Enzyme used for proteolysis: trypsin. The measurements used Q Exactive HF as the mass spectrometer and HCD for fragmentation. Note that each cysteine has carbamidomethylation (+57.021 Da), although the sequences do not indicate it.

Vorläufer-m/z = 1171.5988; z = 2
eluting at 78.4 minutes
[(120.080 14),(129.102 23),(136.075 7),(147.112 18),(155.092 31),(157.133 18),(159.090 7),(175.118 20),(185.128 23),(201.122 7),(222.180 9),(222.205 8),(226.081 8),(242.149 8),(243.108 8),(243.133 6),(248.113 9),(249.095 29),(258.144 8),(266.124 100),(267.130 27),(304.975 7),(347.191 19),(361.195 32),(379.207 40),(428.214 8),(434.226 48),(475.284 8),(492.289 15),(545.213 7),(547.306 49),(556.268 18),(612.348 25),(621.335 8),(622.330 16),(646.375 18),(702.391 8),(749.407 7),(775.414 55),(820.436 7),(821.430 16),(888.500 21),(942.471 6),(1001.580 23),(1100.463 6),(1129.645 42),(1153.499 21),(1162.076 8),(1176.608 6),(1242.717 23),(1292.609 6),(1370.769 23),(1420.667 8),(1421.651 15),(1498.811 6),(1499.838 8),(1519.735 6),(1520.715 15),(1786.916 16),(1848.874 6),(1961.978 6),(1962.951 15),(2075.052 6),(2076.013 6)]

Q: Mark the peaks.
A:
y1-H2O: 129.10
y1: 147.11
a2: 157.13
b2: 185.13
y2-H2O: 258.14
y3: 347.19
b4: 428.21
y4: 434.23
int. QCQQ: 545.21
y5: 547.31
b5: 556.27
y6: 646.38
y7: 775.41
y8: 888.50
y9: 1001.58
b9: 1100.46
y10: 1129.65
y11: 1242.72
y12: 1370.77
y13: 1498.81
y15: 1786.92

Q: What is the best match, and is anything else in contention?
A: ALENQCQQQIQLIEVLSAEK, probability 99%

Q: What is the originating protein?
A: FYVE and coiled-coil domain-containing protein 1 (Fyco1, Q8VDC1), residues 696 to 715.